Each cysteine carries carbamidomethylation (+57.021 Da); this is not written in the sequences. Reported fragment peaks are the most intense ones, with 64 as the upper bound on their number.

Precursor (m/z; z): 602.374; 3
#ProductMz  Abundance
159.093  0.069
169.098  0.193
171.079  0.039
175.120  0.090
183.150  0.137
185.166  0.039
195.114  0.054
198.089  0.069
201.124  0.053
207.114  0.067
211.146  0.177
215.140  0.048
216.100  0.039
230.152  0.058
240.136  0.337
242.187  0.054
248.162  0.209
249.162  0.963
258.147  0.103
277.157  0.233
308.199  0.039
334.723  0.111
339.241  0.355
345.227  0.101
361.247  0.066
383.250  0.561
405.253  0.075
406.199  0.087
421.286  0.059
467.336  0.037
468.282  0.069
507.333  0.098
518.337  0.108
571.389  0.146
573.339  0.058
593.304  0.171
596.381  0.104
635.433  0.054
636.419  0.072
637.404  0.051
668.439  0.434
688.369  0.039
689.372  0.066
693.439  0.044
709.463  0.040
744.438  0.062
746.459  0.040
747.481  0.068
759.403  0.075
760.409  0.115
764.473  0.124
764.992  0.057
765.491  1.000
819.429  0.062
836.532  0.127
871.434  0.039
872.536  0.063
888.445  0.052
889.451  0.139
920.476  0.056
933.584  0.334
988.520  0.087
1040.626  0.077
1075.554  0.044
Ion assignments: 248.16 = y2; 361.25 = y3; 571.39 = y5; 668.44 = y6; 334.72 = y6(2+); 765.49 = y7; 383.25 = y7(2+); 836.53 = y8; 933.58 = y9; 636.42 = y12(2+); 277.16 = b2; 406.20 = b3; 744.44 = b6; 872.54 = b7; 1040.63 = b9; 230.15 = y2-H2O; 747.48 = y7-H2O; 249.16 = a2; 169.10 = internal PA; 183.15 = internal PL-CO; 195.11 = internal PP; 211.15 = internal PL; 215.14 = internal IT; 240.14 = internal EK-H2O; 242.19 = internal LK; 258.15 = internal EK; 308.20 = internal PPI; 339.24 = internal KPL; 405.25 = internal PPPI; 421.29 = internal PPII; 467.34 = internal KPLK; 468.28 = internal IEKP; 507.33 = internal PLKPA; 518.34 = internal PPPII
Suggested sequence: YIEKPLKPAPPPIITK
Match confidence: almost certain
Modifications: none
Chemical formula: C88H145N19O21
Monoisotopic mass: 1804.0862 Da
Bonds covered: 11 of 15
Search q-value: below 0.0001
Observed mass: 1804.100 Da
Order not shown by the fragments: Y1-I2, P5-L6, P12-I13, T15-K16

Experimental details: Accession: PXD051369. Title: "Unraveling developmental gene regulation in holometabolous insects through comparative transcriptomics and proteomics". Species sampled: Bombyx mori. Cryo-milled whole animals lysed in LDS/DTT, short NuPAGE gel run, in-gel trypsin digestion, C18 StageTips; 50 cm C18 nanoLC, Orbitrap Exploris 480, positive mode, top-20 DDA; MaxQuant LFQ. Conditions of this sample: material: whole animal; time: egg, freshly laid (white); stage: egg. Enzyme: trypsin. Instrument: Orbitrap Exploris 480; fragmentation: HCD.